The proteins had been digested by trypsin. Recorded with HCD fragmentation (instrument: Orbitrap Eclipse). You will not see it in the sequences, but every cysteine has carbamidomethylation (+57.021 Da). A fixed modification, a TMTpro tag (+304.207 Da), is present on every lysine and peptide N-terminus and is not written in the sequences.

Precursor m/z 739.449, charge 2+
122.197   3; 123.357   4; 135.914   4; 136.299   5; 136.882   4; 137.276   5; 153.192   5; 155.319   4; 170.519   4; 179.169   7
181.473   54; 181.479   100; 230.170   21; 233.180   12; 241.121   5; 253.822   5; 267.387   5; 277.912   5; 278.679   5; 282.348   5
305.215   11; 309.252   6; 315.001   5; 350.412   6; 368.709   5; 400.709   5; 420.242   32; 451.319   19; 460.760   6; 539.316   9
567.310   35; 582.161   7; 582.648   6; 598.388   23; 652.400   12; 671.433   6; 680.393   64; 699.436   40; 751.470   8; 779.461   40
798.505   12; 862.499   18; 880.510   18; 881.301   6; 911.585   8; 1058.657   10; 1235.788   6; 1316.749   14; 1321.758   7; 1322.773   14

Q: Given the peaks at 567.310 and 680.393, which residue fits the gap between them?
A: The distance between the peaks is 113.083, which fits the residue mass of leucine or isoleucine (L/I), 113.084.

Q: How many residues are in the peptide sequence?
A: It contains 7 residues.

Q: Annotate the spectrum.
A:
451.319  y1 +K
598.388  y2 +F
699.436  y3 +T
798.505  y4 +V
911.585  y5 +L
1058.657  y6 +F
420.242  b1 +D
567.310  b2 +F
680.393  b3 +L
779.461  b4 +V
880.510  b5 +T
862.499  b5-H2O
539.316  a2
652.400  a3
751.470  a4
305.215  cleaved tag

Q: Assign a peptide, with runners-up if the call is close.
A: {"DFLVTFK": "almost certain, 99%"}

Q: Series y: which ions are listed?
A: y1, y2, y3, y4, y5 and y6.